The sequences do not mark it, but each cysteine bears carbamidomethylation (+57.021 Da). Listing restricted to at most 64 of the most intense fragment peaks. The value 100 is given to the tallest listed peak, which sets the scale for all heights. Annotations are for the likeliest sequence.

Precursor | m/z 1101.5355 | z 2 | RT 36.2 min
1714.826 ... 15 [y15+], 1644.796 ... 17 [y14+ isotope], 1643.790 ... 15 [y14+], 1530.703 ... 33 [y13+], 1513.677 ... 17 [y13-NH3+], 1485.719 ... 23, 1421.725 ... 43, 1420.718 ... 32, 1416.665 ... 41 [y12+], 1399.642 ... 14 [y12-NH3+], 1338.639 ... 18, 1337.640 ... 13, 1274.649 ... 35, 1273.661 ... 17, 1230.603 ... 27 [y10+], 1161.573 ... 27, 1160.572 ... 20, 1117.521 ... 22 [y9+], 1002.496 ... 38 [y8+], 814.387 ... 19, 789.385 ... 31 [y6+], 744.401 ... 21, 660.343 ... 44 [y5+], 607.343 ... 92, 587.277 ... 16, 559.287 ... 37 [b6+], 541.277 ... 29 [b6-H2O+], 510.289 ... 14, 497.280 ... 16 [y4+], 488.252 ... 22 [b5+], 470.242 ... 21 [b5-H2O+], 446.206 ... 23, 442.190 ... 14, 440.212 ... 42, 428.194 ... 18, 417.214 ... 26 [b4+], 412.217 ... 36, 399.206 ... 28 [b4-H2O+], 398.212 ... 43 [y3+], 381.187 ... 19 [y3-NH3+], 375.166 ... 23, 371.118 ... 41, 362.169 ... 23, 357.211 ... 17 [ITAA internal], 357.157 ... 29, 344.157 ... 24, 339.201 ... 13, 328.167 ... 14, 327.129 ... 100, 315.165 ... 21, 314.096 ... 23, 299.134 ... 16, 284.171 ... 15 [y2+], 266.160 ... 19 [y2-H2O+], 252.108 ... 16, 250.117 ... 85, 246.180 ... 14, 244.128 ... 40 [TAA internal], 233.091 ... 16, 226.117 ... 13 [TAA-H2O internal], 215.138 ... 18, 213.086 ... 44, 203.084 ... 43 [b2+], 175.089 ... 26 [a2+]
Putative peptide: AMITAALNGELDNVEYVNHK - almost certain
Formula: C95H152N26O32S; Precursor error: -10.1 ppm; Intensity explained: 41%; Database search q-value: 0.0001; Protein: Phosphoenolpyruvate carboxykinase (ATP) (pckA, A5FK68); Residues: 451-470; Organism: Flavobacterium johnsoniae; Residues whose order the peaks leave open: A1-M2, I3-T4, G9-E10, N13-V14, H19-K20

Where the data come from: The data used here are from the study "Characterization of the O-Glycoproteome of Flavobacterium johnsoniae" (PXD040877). The sample derives from Flavobacterium johnsoniae UW101. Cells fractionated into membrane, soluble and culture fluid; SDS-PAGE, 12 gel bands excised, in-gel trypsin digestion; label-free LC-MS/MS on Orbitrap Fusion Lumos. Experimental condition: strain: UW101; material: soluble fraction; extract: SDS-PAGE gel bands, trypsin digest. Digested with trypsin. Tandem mass spectra were obtained on Orbitrap Fusion Lumos.